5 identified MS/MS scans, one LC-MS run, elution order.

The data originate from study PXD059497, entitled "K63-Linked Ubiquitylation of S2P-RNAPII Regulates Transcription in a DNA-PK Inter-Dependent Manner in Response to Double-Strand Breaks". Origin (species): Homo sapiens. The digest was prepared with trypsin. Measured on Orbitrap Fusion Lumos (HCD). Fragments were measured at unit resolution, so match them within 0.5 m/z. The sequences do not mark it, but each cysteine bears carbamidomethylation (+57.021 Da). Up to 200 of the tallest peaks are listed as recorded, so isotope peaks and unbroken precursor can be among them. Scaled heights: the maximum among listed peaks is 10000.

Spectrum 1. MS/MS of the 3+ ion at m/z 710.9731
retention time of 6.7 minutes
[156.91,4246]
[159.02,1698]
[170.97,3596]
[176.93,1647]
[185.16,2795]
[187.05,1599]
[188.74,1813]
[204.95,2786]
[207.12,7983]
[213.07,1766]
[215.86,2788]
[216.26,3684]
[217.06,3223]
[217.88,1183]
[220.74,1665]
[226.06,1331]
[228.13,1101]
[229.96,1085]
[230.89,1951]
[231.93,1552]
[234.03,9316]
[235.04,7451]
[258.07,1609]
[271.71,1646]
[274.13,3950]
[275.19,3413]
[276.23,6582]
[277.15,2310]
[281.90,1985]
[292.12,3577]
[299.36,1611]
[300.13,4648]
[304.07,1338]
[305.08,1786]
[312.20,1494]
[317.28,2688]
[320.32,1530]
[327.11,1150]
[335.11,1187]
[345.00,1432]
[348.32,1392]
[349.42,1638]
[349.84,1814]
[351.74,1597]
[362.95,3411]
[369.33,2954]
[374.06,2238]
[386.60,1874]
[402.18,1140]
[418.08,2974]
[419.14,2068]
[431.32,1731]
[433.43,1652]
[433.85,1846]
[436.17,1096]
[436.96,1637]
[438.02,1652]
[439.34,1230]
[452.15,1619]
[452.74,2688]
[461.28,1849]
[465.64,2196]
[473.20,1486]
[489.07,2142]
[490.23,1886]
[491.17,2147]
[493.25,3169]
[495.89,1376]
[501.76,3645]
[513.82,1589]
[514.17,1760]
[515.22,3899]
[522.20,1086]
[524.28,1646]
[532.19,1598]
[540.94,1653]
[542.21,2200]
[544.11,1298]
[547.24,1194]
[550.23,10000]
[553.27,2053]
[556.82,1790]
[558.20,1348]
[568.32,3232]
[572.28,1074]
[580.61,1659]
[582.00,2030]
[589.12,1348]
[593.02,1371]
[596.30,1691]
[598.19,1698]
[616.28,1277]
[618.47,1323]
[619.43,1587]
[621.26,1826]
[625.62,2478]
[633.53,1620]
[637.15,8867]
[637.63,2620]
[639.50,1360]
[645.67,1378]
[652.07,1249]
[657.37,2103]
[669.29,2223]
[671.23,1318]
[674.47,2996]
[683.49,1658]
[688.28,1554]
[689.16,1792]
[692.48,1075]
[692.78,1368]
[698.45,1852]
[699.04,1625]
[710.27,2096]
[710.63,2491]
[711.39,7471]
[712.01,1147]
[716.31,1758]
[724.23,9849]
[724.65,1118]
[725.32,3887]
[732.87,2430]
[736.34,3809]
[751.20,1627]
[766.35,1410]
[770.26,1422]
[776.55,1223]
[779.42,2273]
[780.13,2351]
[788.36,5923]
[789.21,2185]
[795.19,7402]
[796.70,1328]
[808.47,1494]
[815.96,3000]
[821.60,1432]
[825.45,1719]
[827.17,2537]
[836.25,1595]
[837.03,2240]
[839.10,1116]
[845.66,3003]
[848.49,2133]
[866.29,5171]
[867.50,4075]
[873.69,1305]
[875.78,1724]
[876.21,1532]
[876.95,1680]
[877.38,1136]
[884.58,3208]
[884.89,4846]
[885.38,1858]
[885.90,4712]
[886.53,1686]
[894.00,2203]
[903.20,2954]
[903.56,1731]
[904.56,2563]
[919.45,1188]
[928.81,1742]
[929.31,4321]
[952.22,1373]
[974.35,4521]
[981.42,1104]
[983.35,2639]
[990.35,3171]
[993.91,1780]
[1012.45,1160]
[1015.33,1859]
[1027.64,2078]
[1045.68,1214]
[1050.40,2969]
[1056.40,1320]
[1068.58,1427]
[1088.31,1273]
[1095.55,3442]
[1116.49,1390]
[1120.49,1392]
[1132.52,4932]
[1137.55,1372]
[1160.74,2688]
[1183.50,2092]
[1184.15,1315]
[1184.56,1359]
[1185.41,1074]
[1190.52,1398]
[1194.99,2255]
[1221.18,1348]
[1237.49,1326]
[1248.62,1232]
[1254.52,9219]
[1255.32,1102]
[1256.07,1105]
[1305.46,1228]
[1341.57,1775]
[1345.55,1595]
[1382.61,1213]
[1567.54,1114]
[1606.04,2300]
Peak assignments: 234.03 y(2), 276.23 b(3), 362.95 b(4), 436.17 y(4), 491.17 y(11)++, 493.25 y(5), 532.19 b(11)++ or y(6)-H2O, 550.23 y(6), 637.15 y(7), 724.23 y(8), 795.19 y(9), 836.25 y(18)++, 848.49 b(19)++, 866.29 y(10), 884.89 y(19)++, 981.42 y(11), 1183.50 y(13), 1254.52 y(14), 1255.32 y(14) 13C, 1382.61 y(15)
Likeliest peptide: AGFSPDSSKADSDAASSGGSDSK, 99%
Molecular formula: C84H131N25O40
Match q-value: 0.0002

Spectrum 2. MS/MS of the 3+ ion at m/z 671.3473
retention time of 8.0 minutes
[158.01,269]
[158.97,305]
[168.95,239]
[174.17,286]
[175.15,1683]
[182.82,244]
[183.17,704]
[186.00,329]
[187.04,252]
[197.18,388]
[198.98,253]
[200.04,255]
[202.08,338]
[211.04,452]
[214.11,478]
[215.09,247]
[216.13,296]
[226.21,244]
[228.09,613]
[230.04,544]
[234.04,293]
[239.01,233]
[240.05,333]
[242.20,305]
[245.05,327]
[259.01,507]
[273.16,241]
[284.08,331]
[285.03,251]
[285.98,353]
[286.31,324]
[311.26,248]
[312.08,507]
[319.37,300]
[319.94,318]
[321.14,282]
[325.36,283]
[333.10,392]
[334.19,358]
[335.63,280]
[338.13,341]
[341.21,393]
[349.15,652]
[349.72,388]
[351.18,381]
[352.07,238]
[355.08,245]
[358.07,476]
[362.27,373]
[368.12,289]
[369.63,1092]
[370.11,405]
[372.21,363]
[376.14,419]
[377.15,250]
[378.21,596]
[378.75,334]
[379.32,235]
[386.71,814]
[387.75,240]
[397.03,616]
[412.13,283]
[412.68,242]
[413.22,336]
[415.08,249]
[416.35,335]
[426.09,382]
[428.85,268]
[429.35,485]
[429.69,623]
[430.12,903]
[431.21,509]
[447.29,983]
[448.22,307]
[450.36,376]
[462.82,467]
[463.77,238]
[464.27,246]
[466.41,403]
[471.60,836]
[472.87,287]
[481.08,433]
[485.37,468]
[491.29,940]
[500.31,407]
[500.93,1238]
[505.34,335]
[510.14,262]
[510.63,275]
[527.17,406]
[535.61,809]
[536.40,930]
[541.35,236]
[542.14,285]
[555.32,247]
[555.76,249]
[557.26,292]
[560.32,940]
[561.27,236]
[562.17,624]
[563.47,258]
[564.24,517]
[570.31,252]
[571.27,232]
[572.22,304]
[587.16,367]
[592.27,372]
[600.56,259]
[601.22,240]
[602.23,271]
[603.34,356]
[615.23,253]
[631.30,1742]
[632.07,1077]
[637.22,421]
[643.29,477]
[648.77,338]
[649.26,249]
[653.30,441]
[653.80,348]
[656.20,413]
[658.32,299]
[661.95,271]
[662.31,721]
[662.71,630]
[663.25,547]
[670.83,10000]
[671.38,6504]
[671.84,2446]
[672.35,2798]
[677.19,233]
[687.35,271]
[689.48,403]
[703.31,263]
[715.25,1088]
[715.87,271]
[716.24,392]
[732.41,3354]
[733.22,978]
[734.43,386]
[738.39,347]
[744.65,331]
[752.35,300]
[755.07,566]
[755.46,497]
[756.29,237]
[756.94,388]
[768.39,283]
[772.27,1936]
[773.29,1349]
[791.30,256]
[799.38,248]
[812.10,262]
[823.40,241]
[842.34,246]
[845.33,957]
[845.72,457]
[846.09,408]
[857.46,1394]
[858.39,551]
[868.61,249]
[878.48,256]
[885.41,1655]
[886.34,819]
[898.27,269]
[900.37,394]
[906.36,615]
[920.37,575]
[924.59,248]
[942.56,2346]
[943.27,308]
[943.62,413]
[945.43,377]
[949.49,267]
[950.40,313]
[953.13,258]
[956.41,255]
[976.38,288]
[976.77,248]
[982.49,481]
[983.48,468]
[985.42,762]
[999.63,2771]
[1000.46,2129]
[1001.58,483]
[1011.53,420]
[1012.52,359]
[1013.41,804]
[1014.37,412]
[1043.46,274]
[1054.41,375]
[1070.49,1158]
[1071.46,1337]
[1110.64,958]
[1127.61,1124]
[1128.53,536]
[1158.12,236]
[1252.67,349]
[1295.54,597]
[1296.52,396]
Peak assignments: 175.15 y(1), 202.08 b(2), 413.22 y(3)-H2O, 500.31 y(9)++, 560.32 y(4), 561.27 y(4) 13C, 570.31 b(5)-NH3, 587.16 b(5), 631.30 y(5), 715.25 b(6), 732.41 y(6), 733.22 y(6) 13C, 772.27 b(7), 791.30 b(15)++, 857.46 a(8), 885.41 b(8), 886.34 b(8) 13C, 924.59 y(8)-H2O, 942.56 y(8), 949.49 y(17)++, 999.63 y(9), 1000.46 y(9) 13C, 1013.41 b(9), 1014.37 b(9) 13C, 1070.49 b(10), 1127.61 y(10), 1128.53 y(10) 13C
Likeliest peptide: NSDRNQGLQGPLTAEQKR, 99%
Molecular formula: C81H138N30O30
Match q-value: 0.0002

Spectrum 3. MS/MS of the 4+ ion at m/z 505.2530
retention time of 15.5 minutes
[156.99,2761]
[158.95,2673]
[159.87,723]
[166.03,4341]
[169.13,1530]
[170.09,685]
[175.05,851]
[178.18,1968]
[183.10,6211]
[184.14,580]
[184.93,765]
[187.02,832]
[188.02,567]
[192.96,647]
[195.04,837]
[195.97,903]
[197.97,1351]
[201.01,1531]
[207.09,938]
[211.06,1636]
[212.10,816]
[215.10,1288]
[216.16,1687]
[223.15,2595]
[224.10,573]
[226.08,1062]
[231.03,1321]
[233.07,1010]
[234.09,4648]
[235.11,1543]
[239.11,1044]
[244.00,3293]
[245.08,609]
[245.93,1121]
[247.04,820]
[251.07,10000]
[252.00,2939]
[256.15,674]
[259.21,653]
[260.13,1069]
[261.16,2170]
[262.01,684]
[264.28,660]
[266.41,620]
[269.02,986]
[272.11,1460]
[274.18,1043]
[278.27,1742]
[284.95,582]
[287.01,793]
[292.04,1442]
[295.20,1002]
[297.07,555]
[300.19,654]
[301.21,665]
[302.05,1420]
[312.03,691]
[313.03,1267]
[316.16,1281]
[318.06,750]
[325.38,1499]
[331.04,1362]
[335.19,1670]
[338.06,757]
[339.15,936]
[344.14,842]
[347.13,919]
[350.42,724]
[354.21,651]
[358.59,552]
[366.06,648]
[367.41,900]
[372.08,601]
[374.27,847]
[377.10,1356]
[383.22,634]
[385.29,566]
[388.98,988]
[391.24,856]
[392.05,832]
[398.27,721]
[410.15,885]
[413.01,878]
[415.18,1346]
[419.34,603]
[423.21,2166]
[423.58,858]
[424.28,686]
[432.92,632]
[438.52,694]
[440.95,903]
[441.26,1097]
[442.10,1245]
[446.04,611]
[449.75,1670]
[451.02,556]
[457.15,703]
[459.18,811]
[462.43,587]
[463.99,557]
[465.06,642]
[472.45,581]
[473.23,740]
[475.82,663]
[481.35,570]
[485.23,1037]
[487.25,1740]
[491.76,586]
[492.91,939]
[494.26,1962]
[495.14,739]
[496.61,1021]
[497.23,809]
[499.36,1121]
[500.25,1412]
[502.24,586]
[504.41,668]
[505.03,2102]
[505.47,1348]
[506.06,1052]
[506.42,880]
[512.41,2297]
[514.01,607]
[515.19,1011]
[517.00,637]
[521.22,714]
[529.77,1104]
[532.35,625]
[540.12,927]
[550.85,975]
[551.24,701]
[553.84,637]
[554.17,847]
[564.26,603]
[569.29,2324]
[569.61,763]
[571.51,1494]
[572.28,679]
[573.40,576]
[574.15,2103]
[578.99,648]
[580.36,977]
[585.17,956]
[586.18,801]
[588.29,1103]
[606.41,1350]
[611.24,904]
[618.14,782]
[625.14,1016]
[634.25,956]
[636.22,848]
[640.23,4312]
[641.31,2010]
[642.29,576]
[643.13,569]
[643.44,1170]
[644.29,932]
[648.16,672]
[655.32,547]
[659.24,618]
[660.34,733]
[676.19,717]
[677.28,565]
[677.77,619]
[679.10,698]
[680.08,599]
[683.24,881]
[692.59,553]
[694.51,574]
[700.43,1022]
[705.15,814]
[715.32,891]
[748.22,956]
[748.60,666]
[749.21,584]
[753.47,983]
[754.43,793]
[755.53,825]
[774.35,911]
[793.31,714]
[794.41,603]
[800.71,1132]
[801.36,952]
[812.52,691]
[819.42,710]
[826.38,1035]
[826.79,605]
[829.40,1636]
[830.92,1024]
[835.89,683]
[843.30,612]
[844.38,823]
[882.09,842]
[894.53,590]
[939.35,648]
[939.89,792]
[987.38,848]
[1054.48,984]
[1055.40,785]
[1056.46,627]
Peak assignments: 158.95 imm. W, 223.15 a(2), 251.07 b(2), 278.27 y(2), 415.18 y(3), 512.41 y(4), 569.29 y(5), 634.25 b(7), 640.23 y(6), 641.31 y(6) 13C, 753.47 y(7), 1054.48 y(9), 1055.40 y(9) 13C
Likeliest peptide: LHPASGADSKDWLAGPHMK, 99%
Molecular formula: C89H136N26O26S
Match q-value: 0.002

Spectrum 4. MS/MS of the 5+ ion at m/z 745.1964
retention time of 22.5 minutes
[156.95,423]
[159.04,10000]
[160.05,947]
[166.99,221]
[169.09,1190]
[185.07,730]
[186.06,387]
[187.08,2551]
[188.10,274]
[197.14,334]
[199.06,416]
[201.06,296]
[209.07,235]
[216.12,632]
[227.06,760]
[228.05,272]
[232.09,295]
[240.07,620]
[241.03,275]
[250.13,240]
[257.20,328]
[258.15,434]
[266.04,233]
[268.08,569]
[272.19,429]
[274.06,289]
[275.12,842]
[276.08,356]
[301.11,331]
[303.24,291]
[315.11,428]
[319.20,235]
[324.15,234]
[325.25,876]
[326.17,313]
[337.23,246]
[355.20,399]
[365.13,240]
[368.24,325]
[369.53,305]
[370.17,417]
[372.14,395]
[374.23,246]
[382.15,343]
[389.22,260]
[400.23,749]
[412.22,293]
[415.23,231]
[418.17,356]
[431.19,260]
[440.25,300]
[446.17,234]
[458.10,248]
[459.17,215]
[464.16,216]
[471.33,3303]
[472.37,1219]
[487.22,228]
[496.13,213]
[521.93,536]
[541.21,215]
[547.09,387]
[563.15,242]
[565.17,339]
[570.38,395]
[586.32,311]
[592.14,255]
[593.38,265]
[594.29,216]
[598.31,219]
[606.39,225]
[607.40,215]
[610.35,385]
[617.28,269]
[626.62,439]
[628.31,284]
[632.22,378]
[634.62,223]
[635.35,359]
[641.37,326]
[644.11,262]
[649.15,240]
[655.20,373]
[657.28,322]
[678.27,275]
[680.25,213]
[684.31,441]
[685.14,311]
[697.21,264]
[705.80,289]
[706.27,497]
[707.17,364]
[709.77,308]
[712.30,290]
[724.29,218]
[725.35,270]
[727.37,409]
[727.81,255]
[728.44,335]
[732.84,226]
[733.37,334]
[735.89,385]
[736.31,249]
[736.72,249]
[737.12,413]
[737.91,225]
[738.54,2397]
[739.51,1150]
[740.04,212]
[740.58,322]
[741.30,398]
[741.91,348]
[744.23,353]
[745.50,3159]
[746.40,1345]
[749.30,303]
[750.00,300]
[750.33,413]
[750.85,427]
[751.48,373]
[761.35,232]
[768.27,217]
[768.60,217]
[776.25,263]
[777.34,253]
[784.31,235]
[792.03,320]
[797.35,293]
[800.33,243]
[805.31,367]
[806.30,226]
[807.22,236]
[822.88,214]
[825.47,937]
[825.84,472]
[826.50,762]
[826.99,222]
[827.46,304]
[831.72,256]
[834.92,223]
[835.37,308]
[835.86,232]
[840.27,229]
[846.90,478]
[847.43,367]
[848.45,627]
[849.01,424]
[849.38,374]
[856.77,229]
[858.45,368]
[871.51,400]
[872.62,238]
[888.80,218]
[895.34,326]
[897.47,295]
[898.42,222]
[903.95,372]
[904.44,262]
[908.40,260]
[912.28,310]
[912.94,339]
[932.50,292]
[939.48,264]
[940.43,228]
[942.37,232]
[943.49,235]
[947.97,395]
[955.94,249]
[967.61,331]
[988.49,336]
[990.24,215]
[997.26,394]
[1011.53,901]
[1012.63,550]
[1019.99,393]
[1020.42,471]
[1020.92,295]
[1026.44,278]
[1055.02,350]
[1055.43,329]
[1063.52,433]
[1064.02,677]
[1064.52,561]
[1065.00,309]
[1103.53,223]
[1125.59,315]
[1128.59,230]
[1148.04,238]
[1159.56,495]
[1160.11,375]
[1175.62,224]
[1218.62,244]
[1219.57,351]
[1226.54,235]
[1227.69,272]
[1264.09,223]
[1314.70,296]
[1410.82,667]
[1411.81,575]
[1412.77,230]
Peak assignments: 159.04 imm. W, 169.09 b(2)-H2O, 187.08 b(2), 275.12 y(2), 374.23 y(3), 418.17 b(5), 471.33 y(4), 472.37 y(4) 13C, 641.37 y(6), 738.54 y(7), 739.51 y(7) 13C, 741.30 b(8), 825.47 y(8), 1011.53 b(11) or y(9), 1125.59 y(10), 1410.82 y(13), 1411.81 y(13) 13C
Likeliest peptide: SVSGSPEPAAKKPPAPPSPVQSQSPSTNWSPAVPVKK, 90%
Molecular formula: C166H265N45O52
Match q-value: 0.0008

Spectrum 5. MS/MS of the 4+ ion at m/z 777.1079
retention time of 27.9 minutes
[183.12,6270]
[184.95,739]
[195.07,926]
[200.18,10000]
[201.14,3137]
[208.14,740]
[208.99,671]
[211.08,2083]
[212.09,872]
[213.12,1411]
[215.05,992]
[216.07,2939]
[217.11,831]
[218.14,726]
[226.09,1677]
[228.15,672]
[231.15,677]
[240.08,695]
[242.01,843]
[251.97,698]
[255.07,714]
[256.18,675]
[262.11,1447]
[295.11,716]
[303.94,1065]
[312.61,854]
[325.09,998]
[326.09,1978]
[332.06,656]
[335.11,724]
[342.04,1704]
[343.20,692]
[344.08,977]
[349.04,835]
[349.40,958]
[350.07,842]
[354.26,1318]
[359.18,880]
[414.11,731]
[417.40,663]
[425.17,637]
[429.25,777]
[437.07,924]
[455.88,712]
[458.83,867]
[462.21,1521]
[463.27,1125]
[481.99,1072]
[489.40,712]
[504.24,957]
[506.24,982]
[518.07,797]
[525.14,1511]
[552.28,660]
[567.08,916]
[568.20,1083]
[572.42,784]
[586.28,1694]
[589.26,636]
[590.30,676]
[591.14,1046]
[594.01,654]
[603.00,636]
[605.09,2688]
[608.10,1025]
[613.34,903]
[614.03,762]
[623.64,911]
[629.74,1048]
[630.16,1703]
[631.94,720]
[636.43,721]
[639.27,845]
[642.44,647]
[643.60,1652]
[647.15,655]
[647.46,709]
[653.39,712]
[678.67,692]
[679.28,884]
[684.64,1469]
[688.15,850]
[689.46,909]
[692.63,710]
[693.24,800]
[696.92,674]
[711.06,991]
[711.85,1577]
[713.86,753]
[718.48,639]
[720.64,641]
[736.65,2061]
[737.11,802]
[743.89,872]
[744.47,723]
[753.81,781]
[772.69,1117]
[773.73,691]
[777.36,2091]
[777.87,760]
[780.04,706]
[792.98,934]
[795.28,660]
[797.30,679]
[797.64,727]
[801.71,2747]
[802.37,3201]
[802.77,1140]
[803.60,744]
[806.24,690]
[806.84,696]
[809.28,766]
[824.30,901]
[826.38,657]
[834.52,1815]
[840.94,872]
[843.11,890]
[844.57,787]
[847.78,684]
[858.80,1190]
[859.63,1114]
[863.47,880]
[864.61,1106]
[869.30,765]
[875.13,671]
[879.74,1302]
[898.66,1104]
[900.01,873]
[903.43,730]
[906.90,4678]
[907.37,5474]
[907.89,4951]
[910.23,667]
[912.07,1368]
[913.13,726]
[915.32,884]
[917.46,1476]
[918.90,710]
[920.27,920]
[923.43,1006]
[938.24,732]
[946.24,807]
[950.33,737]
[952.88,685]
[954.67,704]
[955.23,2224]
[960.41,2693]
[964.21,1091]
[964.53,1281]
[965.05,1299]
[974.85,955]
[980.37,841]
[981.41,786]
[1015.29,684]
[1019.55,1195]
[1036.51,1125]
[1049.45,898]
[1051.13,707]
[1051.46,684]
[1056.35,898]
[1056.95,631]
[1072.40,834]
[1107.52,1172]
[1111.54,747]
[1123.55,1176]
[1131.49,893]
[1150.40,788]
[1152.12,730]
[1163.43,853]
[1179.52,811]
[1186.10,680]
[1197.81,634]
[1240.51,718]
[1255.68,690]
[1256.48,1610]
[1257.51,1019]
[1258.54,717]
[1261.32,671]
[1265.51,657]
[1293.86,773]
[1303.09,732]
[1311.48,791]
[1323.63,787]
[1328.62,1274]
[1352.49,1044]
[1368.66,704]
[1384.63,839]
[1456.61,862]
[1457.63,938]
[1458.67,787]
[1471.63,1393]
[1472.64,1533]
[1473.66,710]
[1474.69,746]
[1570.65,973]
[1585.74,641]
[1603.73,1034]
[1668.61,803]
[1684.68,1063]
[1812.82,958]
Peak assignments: 200.18 a(2), 211.08 b(2)-NH3, 228.15 b(2), 262.11 y(2), 349.04 y(3), 359.18 b(6)++, 462.21 y(4), 568.20 b(5)-H2O, 586.28 b(5), 591.14 y(5), 772.69 precursor-H2O++++, 801.71 y(13)++, 834.52 y(7), 840.94 y(21)+++, 907.37 y(15)++, 964.21 y(16)++ or b(8), 1051.46 b(9), 1179.52 b(10), 1256.48 y(10), 1257.51 y(10) 13C, 1384.63 y(11), 1471.63 y(12), 1472.64 y(12) 13C, 1812.82 y(15)
Likeliest peptide: NLKETMCSSKNPIMSQCFDRSELSDK, 99%
Molecular formula: C126H209N37O46S4
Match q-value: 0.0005